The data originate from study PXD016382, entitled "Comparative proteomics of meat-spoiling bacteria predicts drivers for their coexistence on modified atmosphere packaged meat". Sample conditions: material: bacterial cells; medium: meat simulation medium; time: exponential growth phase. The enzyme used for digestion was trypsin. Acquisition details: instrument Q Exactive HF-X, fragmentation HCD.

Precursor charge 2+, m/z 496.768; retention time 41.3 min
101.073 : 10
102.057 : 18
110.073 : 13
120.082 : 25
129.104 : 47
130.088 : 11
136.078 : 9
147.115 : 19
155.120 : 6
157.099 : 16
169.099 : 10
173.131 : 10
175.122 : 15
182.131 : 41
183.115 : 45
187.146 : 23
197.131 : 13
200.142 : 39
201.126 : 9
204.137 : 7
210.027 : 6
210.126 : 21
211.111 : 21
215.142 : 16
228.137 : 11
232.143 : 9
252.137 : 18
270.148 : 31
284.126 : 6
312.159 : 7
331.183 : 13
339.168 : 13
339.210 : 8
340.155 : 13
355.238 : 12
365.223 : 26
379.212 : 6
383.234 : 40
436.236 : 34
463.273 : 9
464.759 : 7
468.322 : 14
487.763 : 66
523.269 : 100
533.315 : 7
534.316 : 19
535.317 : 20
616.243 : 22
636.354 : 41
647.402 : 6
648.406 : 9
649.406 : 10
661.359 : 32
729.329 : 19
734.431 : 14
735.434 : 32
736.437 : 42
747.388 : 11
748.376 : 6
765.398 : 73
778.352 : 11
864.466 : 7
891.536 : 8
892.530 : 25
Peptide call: QVEISGFGR
Confidence: 99%
Other possibilities: nothing close
Explained intensity: 41%; Bonds covered: 8 of 8; Protein: AAA family ATPase (KII88_00785, A0AB35FWG1); Position in protein: 5-13; Species: Leuconostoc gelidum; Observed mass: 991.521 Da
Peak assignments:
101.073 : 10 "a1"
102.057 : 18 "E immonium"
110.073 : 13 "?"
120.082 : 25 "F immonium"
129.104 : 47 "?"
130.088 : 11 "?"
136.078 : 9 "?"
147.115 : 19 "?"
155.120 : 6 "?"
157.099 : 16 "?"
169.099 : 10 "?"
173.131 : 10 "?"
175.122 : 15 "y1"
182.131 : 41 "?"
183.115 : 45 "?"
187.146 : 23 "?"
197.131 : 13 "?"
200.142 : 39 "a2"
201.126 : 9 "?"
204.137 : 7 "?"
210.027 : 6 "?"
210.126 : 21 "b2-H2O"
211.111 : 21 "b2-NH3"
215.142 : 16 "?"
228.137 : 11 "b2"
232.143 : 9 "y2"
252.137 : 18 "?"
270.148 : 31 "?"
284.126 : 6 "?"
312.159 : 7 "?"
331.183 : 13 "?"
339.168 : 13 "b3-H2O"
339.210 : 8 "?"
340.155 : 13 "b3-NH3"
355.238 : 12 "?"
365.223 : 26 "?"
379.212 : 6 "y3"
383.234 : 40 "?"
436.236 : 34 "y4"
463.273 : 9 "?"
464.759 : 7 "?"
468.322 : 14 "?"
487.763 : 66 "prec-H2O++"
523.269 : 100 "y5"
533.315 : 7 "?"
534.316 : 19 "?"
535.317 : 20 "?"
616.243 : 22 "?"
636.354 : 41 "y6"
647.402 : 6 "?"
648.406 : 9 "?"
649.406 : 10 "?"
661.359 : 32 "?"
729.329 : 19 "?"
734.431 : 14 "?"
735.434 : 32 "?"
736.437 : 42 "?"
747.388 : 11 "y7-H2O"
748.376 : 6 "y7-NH3"
765.398 : 73 "y7"
778.352 : 11 "?"
864.466 : 7 "y8"
891.536 : 8 "?"
892.530 : 25 "?"